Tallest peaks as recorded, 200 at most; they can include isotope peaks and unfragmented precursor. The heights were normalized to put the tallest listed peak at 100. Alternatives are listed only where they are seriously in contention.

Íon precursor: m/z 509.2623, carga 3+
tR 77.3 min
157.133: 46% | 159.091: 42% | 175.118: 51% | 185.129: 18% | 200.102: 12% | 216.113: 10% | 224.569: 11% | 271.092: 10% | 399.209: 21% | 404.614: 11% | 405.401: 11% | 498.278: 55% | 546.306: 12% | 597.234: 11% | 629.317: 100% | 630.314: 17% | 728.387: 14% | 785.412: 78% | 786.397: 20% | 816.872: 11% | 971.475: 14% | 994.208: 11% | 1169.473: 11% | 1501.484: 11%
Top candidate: LAQANGWGVMVSHR [99%]
Mods: none
Calculated mass: 1524.7620 Da
Intensity explained: 74%
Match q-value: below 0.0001
Protein: Alpha-enolase (ENO1, P06733)
Taxon: Homo sapiens
Neutral mass: 1524.765 Da
Identified fragments: 157.133 -> a2 | 159.091 -> Imm-W | 175.118 -> y1 | 185.129 -> b2 | 200.102 -> internal-AQ | 399.209 -> y3 | 498.278 -> y4 | 629.317 -> y5 | 728.387 -> y6 | 785.412 -> y7 | 971.475 -> y8

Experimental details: Origin (species): Homo sapiens. The study asks how loss of the E3 ubiquitin ligase TRAF7, mutated in meningioma, rewires the proteome of primary meningeal cells. These shotgun proteome runs likely compare TRAF7 knockdown (shTRAF7) with GFP control knockdown (shGFP), in triplicate. Tryptic digests of meningeal cells; about 3 µg peptides on an Ultimate 3000 RSLCnano with in-house C18 column and 140 min gradient, coupled to a Q Exactive HF; data-dependent top-16 acquisition, positive mode, HCD. Enzyme used for proteolysis: trypsin. The measurements were made on Q Exactive HF.